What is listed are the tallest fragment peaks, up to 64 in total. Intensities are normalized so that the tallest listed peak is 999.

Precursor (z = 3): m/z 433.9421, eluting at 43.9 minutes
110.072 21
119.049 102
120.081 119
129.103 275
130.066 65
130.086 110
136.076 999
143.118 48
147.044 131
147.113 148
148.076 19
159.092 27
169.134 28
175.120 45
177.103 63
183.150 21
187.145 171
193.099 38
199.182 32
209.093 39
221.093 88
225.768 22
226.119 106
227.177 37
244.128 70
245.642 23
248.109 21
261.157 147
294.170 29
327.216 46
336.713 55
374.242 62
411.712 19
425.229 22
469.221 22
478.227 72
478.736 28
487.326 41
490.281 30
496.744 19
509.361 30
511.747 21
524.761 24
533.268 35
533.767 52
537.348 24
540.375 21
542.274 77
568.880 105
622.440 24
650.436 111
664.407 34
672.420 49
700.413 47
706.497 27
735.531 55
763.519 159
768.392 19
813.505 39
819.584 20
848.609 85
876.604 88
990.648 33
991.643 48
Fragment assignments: 147.11 y1 +K, 261.16 y2 +N, 374.24 y3 +L, 487.33 y4 +L, 540.38 y9++, 568.88 y10++ +G, 221.09 b2 +YG, 490.28 b4 +LR, 245.64 b4++, 294.17 b5++ +P, 700.41 b6 +I, 813.51 b7 +L, 129.10 y1-H2O, 130.09 y1-NH3, 244.13 y2-NH3, 193.10 a2, 672.42 a6, 199.18 int(IL-CO), 227.18 int(IL), 327.22 int(GLR), 136.08 imm. Y
Hits:
1. YGLRPILLLNK 0.99
PTMs: none
Formula: C62H106N16O14
Error: -2.3 ppm
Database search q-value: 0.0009
Precursor neutral mass: 1298.804 Da

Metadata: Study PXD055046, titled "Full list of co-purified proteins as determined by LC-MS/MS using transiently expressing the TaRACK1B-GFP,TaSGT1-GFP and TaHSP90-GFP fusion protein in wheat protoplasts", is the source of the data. In terms of species, the sample is from Triticum aestivum. Sample conditions: material: protoplasts; genotype: transient expression of TaSGT1-GFP; treatment: bait TaSGT1-GFP; time: 16 h after transfection; extract: immunoprecipitation eluate. The proteins underwent trypsin digestion. The peptide ions were fragmented by HCD.